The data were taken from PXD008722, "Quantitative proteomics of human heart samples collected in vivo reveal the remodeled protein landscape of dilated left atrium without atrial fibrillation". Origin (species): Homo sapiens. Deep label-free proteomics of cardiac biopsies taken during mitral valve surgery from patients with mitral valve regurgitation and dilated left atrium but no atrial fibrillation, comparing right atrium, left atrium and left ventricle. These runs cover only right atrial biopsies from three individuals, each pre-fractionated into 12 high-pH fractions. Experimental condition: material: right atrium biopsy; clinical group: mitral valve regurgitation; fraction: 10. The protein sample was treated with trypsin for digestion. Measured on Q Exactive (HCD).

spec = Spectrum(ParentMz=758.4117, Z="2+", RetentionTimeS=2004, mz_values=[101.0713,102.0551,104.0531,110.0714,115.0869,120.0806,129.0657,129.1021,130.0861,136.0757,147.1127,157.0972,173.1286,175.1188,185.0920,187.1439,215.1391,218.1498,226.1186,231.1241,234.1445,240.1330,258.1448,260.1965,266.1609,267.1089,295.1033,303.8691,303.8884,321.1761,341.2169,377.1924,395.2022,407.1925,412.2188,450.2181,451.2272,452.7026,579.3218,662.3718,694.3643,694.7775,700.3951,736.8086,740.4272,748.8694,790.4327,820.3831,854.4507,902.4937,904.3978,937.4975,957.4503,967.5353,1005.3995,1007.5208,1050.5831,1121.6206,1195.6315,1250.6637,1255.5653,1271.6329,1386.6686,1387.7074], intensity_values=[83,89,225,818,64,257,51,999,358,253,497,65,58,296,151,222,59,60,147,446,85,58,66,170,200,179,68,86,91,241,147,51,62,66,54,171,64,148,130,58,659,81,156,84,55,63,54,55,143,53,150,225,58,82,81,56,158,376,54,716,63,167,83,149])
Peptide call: KHEALFQLVESSK (99%)
Formula: C68H110N18O21; Theoretical neutral mass: 1514.8093 Da; Intensity explained: 63%; Protein's organism: Homo sapiens; Neutral mass: 1514.809 Da
Labelled peaks: 101.07: imm Q | 102.06: imm E | 110.07: imm H | 120.08: imm F | 129.10: y1-H2O | 130.09: y1-NH3 | 147.11: y1 | 234.14: y2 | 266.16: b2 | 267.11: int(HE) | 321.18: y3 | 341.22: int(QLV) | 377.19: b3-H2O | 395.20: b3 | 450.22: y4 | 451.23: int(HEAL) | 579.32: b5 | 662.37: y6 | 694.36: y12^2 | 790.43: y7 | 854.45: b7 | 937.50: y8 | 967.54: b8 | 1050.58: y9 | 1121.62: y10 | 1250.66: y11 | 1387.71: y12